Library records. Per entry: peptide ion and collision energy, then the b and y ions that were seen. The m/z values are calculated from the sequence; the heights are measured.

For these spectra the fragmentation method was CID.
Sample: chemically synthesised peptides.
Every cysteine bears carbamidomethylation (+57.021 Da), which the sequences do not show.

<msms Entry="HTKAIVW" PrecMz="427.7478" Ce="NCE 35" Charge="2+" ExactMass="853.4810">
<mass_to_charge>650.398 205.097 325.703 304.166 551.330 717.429 239.114 616.382 417.250 276.169 367.209 438.246 359.218 488.287</mass_to_charge>
<i>1000 820 470 270 240 150 100 100 40 30 30 30 20 10</i>
<ann>"b6" "y1" "b6++" "y2" "b5" "y6" "b2" "y5" "y3" "b5++" "b3" "b4" "y6++" "y4"</ann>
</msms>

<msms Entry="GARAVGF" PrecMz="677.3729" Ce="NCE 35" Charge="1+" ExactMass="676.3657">
<mass_to_charge>512.294 285.167 549.314 455.272 393.213 356.204 322.176 223.108 620.352</mass_to_charge>
<i>1000 930 480 430 310 270 190 90 90</i>
<ann>"b6" "b3" "y5" "b5" "y4" "b4" "y3" "y2" "y6"</ann>
</msms>

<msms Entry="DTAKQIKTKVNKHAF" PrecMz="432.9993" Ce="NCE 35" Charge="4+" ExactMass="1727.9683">
<mass_to_charge>504.972 521.970 422.245 498.291 217.082 481.293 536.817 657.357 472.769 166.086 678.404 374.182 452.605 502.277 557.335 237.123 395.908 507.801 593.359 358.198 416.214 371.892 393.229</mass_to_charge>
<i>1000 380 100 90 80 80 70 70 60 50 50 40 40 40 40 30 30 30 30 20 20 10 10</i>
<ann>"y13+++" "b14+++" "y7++" "b13+++" "b2" "y12+++" "y9++" "b6" "y8++" "y1" "b12++" "y3" "b12+++" "y4" "b10++" "y2" "y10+++" "b9++" "y10++" "y6++" "b4" "b10+++" "b7++"</ann>
</msms>

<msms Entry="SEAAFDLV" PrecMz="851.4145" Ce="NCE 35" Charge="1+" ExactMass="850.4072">
<mass_to_charge>734.336 621.251 635.340 506.225 493.266 564.303 288.119 359.156</mass_to_charge>
<i>1000 170 80 60 50 40 20 20</i>
<ann>"b7" "b6" "y6" "b5" "y4" "y5" "b3" "b4"</ann>
</msms>

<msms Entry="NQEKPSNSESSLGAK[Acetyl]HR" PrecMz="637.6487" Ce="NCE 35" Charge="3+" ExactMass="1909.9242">
<mass_to_charge>706.350 610.342 834.919 770.397 449.249 482.283 553.320 723.426 372.151 897.490 243.109 868.914 810.458 594.760 312.178 362.217 551.244 305.675 1014.449 507.728 513.770 614.307 898.948 500.246 557.286 597.299 715.331 1188.513 405.733 657.823 800.384 1101.481 241.645 299.153 679.813 798.374 885.406 1026.533 1301.597 277.164 684.331</mass_to_charge>
<i>1000 930 490 320 190 180 180 150 140 140 130 130 120 110 100 90 90 70 70 50 50 50 50 40 40 40 40 40 30 30 30 30 20 20 20 20 20 20 20 10 10</i>
<ann>"y13++" "y5" "y15++" "y14++" "y8++" "y3" "y4" "y6" "b3" "y8" "b2" "b16++" "y7" "b11++" "y2" "y6++" "b10++" "y5++" "b9" "b9++" "y9++" "y11++" "y16++" "b4" "y10++" "b5" "b14++" "b11" "y7++" "y12++" "b15++" "b10" "y3++" "b5++" "b13++" "b7" "b8" "y9" "b12" "y4++" "b6"</ann>
</msms>

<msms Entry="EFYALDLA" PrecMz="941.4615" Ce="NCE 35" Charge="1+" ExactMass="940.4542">
<mass_to_charge>852.414 739.330 624.303 665.350 502.287 511.219 812.419 440.182</mass_to_charge>
<i>1000 360 120 60 30 30 20 10</i>
<ann>"b7" "b6" "b5" "y6" "y5" "b4" "y7" "b3"</ann>
</msms>

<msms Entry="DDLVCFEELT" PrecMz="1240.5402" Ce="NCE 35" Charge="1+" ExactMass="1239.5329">
<mass_to_charge>1121.482 1008.398 879.355 750.313 798.334 603.244</mass_to_charge>
<i>1000 300 80 50 50 10</i>
<ann>"b9" "b8" "b7" "b6" "y6" "b5"</ann>
</msms>

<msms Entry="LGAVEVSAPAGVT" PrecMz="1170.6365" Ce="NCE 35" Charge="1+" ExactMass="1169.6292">
<mass_to_charge>1051.578 727.398 952.510 895.488 515.282 444.245 602.314 569.329 824.451 656.361 701.383 830.425 470.261 1057.552 929.494</mass_to_charge>
<i>1000 550 180 170 150 140 100 90 50 40 40 30 20 20 10</i>
<ann>"b12" "b8" "b11" "b10" "y6" "y5" "y7" "b6" "b9" "b7" "y8" "y9" "b5" "y12" "y10"</ann>
</msms>

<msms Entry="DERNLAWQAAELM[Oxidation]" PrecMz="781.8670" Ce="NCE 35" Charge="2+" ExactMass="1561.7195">
<mass_to_charge>699.342 885.421 678.313 1013.480 1155.554 1284.597 864.392 1084.517 1397.681 642.802 550.254 628.305 279.137 479.217 935.429 724.354 659.832 408.180 578.281 515.221 1048.513 245.077 401.178 542.762 1162.556 1318.657 443.214 507.244</mass_to_charge>
<i>1000 625 510 500 469 469 438 333 271 260 240 229 198 177 156 135 115 83 62 42 42 31 31 31 31 31 21 21</i>
<ann>"b6" "b7" "y6" "b8" "b10" "b11" "y7" "b9" "b12" "b11++" "y5" "b5" "y2" "y4" "y8" "y12++" "y11++" "y3" "b10++" "b4" "y9" "b2" "b3" "b9++" "y10" "y11" "b7++" "b8++"</ann>
</msms>

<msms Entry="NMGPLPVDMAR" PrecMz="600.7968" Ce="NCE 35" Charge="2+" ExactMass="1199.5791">
<mass_to_charge>955.503 688.345 898.482 478.255 246.156 543.775 303.112 513.249 449.744 492.223 824.397 344.676 377.197 709.370 801.429 401.218 1026.475</mass_to_charge>
<i>1000 720 710 560 290 200 170 170 100 90 50 40 40 30 30 10 10</i>
<ann>"y9" "y6" "y8" "y9++" "y2" "y10++" "b3" "b5" "y8++" "y4" "b8" "y6++" "y3" "b7" "y7" "y7++" "b10"</ann>
</msms>

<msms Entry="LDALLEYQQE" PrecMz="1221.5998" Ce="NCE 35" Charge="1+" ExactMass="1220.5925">
<mass_to_charge>1074.547 946.488 818.429 655.366 567.241 809.368 696.284 922.452 993.489 526.324</mass_to_charge>
<i>1000 740 490 200 160 150 120 70 60 20</i>
<ann>"b9" "b8" "b7" "b6" "y4" "y6" "y5" "y7" "y8" "b5"</ann>
</msms>

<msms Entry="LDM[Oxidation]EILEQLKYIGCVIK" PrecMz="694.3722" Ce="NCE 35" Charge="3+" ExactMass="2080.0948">
<mass_to_charge>732.418 926.999 853.482 788.960 984.513 618.280 675.876 852.465 576.317 426.736 611.355 505.196 731.364 1101.550 490.784 547.326 376.154 860.407 980.560 229.118 519.296 753.400 861.926 911.460 988.466 615.326 689.401 260.197 359.265 781.910 968.002 1093.644</mass_to_charge>
<i>1000 820 810 630 610 550 470 220 180 170 130 90 70 60 50 50 40 40 40 30 30 30 30 30 30 20 20 10 10 10 10 10</i>
<ann>"y12++" "y15++" "y14++" "y13++" "y16++" "b5" "y11++" "y7" "y5" "y7++" "y10++" "b4" "b6" "b9" "y8++" "y9++" "b3" "b7" "y8" "b2" "y4" "b12++" "b14++" "b15++" "b8" "b10++" "y6" "y2" "y3" "b13++" "b16++" "y9"</ann>
</msms>

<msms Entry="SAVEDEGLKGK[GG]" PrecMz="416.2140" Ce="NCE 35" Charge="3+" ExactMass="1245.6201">
<mass_to_charge>544.783 446.272 495.249 502.214 159.076 131.081 688.278 308.692 373.214 580.301 258.145 493.743 559.356 616.378 387.187 860.447 261.156 280.182 430.727 631.257 745.420 801.362</mass_to_charge>
<i>1000 200 180 180 140 80 70 60 60 60 50 50 50 50 40 40 30 30 20 20 10 10</i>
<ann>"y9++" "y3" "y8++" "b5" "b2" "y1++" "b7" "y5++" "y6++" "y10++" "b3" "b10++" "y4" "y5" "b4" "y7" "y1" "y4++" "y7++" "b6" "y6" "b8"</ann>
</msms>

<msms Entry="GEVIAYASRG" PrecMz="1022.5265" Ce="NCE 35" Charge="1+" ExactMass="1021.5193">
<mass_to_charge>836.462 947.495 965.505 553.273 633.324 704.361 791.393 470.261 390.210 624.310 737.394</mass_to_charge>
<i>1000 340 140 80 70 70 70 60 40 40 30</i>
<ann>"y8" "b9" "y9" "y5" "b6" "b7" "b8" "b5" "y4" "y6" "y7"</ann>
</msms>